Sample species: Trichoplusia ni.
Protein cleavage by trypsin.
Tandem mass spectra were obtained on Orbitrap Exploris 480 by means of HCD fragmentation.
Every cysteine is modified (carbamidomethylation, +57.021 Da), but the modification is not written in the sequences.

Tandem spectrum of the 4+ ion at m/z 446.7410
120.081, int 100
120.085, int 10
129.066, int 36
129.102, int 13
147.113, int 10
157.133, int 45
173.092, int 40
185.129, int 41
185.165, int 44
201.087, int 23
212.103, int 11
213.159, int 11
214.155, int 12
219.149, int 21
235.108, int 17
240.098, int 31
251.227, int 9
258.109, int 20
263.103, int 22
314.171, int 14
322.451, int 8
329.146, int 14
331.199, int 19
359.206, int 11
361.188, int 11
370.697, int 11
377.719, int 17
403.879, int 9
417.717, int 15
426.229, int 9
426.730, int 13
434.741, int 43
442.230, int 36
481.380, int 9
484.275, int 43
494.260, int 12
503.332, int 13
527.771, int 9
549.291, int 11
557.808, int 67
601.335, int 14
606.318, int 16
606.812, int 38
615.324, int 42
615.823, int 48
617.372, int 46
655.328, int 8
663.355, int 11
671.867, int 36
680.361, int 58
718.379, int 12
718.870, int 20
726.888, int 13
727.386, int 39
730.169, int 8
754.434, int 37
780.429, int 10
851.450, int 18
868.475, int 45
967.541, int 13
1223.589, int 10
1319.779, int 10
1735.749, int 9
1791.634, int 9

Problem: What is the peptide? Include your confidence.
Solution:
#1 IAEQLDFVNHNVRTK (confidence 99%)

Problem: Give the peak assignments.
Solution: immonium F = 120.08; y1-H2O = 129.10; y1 = 147.11; a2 = 157.13; int(AE-CO) = 173.09; b2 = 185.13; int(AE) = 201.09; int(DF-CO) = 235.11; int(EQ-H2O) = 240.10; int(EQ) = 258.11; int(DF) = 263.10; b3 = 314.17; int(AEQ) = 329.15; int(FVN) = 361.19; y6(2+) = 377.72; y7-NH3(2+) = 426.23; y7(2+) = 434.74; b4 = 442.23; y8(2+) = 484.28; y4 = 503.33; y9-NH3(2+) = 549.29; y9(2+) = 557.81; y10-H2O(2+) = 606.32; y10-NH3(2+) = 606.81; y10(2+) = 615.32; y10(2+) 13C = 615.82; y5 = 617.37; y11-NH3(2+) = 663.36; y11(2+) = 671.87; y12-H2O(2+) = 726.89; y12-NH3(2+) = 727.39; y6 = 754.43; y7-NH3 = 851.45; y7 = 868.48; y8 = 967.54

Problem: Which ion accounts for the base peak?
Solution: The peak at m/z 120.081 is assigned to immonium F, which represents the immonium ion of phenylalanine.